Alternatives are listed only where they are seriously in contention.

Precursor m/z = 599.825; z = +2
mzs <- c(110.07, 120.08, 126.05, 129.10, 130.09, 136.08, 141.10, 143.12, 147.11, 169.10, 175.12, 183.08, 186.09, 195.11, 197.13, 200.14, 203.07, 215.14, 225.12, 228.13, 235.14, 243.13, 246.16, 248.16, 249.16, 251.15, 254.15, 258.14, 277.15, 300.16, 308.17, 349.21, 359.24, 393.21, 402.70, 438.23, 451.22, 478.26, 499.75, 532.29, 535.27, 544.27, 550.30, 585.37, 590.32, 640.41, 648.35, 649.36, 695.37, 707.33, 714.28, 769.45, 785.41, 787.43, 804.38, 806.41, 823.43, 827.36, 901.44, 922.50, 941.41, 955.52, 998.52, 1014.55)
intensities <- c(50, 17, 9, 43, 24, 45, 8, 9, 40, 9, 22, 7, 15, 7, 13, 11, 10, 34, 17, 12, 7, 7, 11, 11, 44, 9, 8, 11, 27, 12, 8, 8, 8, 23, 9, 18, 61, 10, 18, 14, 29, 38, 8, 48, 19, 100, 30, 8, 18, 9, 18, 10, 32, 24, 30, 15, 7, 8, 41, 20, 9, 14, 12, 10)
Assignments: 129.10: y1-H2O, 130.09: y1-NH3, 136.08: immonium Y, 147.11: y1, 249.16: a2, 258.14: y2-NH3, 277.15: b2, 438.23: y3, 695.37: y6, 806.41: y7-NH3, 823.43: y7, 922.50: y8
Peptide matches: {"IYVQSGIYQK": "high"}
Elemental formula: C56H87N13O16
Matched intensity: 24%
Bond coverage: 5 of 9
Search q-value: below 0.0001
Order taken from the database: I1-Y2, S5-I7, Y8-Q9

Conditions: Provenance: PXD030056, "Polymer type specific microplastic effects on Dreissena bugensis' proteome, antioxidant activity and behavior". The material is from Dreissena rostriformis bugensis. Sample conditions: material: digestive gland. Protease: trypsin. Measured on Q Exactive HF-X.